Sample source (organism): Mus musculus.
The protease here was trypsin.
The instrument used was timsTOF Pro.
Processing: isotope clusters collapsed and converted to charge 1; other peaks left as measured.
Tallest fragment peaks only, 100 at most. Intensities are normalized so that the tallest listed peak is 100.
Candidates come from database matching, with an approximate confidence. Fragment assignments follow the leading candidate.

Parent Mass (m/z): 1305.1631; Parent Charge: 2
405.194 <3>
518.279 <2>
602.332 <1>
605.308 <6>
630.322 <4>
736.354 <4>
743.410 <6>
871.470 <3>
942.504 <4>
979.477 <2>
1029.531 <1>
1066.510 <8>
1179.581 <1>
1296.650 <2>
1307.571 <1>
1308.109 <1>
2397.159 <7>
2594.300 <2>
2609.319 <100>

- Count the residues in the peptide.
  A total of 25 residues.

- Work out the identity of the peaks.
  {"405.194": "y3 +EEK", "518.279": "y4 +I", "605.308": "y5 +S", "736.354": "y6 +M", "979.477": "y9 +GSV", "1066.510": "y10 +S", "1179.581": "y11 +I", "2397.159": "y23", "630.322": "b6", "743.410": "b7 +L", "871.470": "b8 +Q", "942.504": "b9 +A", "1029.531": "b10 +S", "602.332": "a6", "1296.650": "precursor-17^2", "2609.319": "precursor"}

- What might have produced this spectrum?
  #1 IVC[Carbamidomethyl]SGLLQASSSNLISGSVMSIEEK (99%)

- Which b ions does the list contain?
  b6, b7, b8, b9 and b10.

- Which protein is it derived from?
  Prenylcysteine oxidase 1 (Pcyox1, Q9CQF9), residues 256 to 280.